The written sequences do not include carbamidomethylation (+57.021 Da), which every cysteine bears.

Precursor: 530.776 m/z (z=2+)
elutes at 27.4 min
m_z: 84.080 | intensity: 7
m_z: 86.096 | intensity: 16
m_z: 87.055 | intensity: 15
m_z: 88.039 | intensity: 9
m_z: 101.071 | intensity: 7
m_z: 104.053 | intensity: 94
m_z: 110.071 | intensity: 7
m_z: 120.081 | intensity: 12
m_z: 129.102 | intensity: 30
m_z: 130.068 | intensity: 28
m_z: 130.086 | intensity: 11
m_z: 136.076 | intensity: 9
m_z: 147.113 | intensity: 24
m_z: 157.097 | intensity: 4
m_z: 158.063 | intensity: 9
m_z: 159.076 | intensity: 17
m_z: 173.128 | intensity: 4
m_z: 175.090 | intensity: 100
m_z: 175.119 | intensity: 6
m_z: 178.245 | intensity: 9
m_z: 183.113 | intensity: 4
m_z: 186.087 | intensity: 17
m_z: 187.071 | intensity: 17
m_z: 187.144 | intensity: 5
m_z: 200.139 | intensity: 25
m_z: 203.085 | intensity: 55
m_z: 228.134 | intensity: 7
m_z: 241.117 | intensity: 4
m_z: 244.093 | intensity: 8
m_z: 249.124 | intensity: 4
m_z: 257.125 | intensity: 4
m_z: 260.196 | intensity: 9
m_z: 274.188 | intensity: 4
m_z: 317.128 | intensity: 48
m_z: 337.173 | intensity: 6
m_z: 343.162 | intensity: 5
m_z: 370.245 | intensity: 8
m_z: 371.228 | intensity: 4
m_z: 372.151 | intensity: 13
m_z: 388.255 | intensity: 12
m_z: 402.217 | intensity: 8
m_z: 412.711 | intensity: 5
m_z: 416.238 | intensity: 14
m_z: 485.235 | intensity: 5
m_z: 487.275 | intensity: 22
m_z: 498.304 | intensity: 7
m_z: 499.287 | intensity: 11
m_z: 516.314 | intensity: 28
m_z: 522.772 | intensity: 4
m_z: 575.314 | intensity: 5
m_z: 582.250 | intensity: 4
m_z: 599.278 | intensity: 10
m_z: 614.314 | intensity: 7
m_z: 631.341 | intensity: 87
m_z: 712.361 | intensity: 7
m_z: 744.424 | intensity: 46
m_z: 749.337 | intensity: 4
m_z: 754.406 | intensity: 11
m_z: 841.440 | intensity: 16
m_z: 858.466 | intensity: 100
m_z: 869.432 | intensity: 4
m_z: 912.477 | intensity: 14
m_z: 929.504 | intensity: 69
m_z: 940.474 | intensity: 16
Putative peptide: MANIDQQIK
Estimated probability: 99%
Formula: C44H77N13O15S; Bond coverage: 8 of 8; From protein: Transcriptional regulator MraZ (mraZ, A0A2M8TW90); Species: Prevotella intermedia; Order not fixed by the main ion series: none
Labelled peaks:
m/z 84.080: immonium K-NH3
m/z 86.096: immonium L/I
m/z 87.055: immonium N
m/z 88.039: immonium D
m/z 101.071: immonium Q
m/z 104.053: immonium M
m/z 129.102: y1-H2O+
m/z 130.086: y1-NH3+
m/z 147.113: y1+
m/z 175.090: a2+
m/z 186.087: int. AN
m/z 200.139: int. NI-CO
m/z 203.085: b2+
m/z 228.134: int. NI
m/z 244.093: int. DQ
m/z 257.125: int. QQ
m/z 260.196: y2+
m/z 317.128: b3+
m/z 343.162: int. NID
m/z 370.245: y3-H2O+
m/z 371.228: y3-NH3+
m/z 372.151: int. DQQ
m/z 388.255: y3+
m/z 485.235: int. IDQQ
m/z 498.304: y4-H2O+
m/z 499.287: y4-NH3+
m/z 516.314: y4+
m/z 614.314: y5-NH3+
m/z 631.341: y5+
m/z 744.424: y6+
m/z 841.440: y7-NH3+
m/z 858.466: y7+
m/z 912.477: y8-NH3+
m/z 929.504: y8+

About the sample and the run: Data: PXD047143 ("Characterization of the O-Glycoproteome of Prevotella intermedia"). organism=Prevotella intermedia ATCC 25611 = DSM 20706. Sample details: strain: ATCC 25611. Peptides were produced with trypsin as the protease. Spectra from Orbitrap Fusion Lumos.